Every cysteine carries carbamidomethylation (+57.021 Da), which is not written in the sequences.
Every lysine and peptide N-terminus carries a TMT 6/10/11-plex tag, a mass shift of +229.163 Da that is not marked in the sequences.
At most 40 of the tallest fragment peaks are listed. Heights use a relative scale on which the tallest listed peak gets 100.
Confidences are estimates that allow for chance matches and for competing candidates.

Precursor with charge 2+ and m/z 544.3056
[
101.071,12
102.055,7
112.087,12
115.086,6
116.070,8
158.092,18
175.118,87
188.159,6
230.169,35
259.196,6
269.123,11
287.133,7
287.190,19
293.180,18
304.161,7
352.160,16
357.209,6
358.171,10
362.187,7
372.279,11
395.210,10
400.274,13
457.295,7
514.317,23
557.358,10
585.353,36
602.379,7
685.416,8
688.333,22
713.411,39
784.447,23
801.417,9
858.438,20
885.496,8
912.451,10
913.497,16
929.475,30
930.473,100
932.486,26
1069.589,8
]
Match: GIGGAQAER (confident)
PTMs: only the fixed ones | Formula: C42[13C]4H79N14[15N]O15 | Calculated monoisotopic mass: 1086.5985 Da | Error: -1.7 ppm | Matched intensity: 61% | Cleavages seen: 8 of 8 | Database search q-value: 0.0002 | Protein's organism: Nematostella vectensis | Residues the ladder does not order: none
Interpreted peaks:
[
101.071,12 imm Q
102.055,7 imm E
112.087,12 imm R-NH3
115.086,6 unassigned
116.070,8 unassigned
158.092,18 y1-NH3
175.118,87 y1
188.159,6 unassigned
230.169,35 cleaved tag
259.196,6 a1
269.123,11 unassigned
287.133,7 y2-NH3
287.190,19 b1
293.180,18 unassigned
304.161,7 y2
352.160,16 unassigned
357.209,6 unassigned
358.171,10 y3-NH3
362.187,7 unassigned
372.279,11 a2
395.210,10 unassigned
400.274,13 b2
457.295,7 b3
514.317,23 b4
557.358,10 a5
585.353,36 b5
602.379,7 unassigned
685.416,8 a6
688.333,22 y7
713.411,39 b6
784.447,23 b7
801.417,9 y8
858.438,20 unassigned
885.496,8 a8
912.451,10 unassigned
913.497,16 b8
929.475,30 unassigned
930.473,100 unassigned
932.486,26 unassigned
1069.589,8 unassigned
]

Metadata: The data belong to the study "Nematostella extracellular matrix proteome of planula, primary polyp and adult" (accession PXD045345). The material is from Nematostella vectensis. Experimental condition: material: decellularized mesoglea (extracellular matrix). Protease: trypsin. MS used: Q Exactive.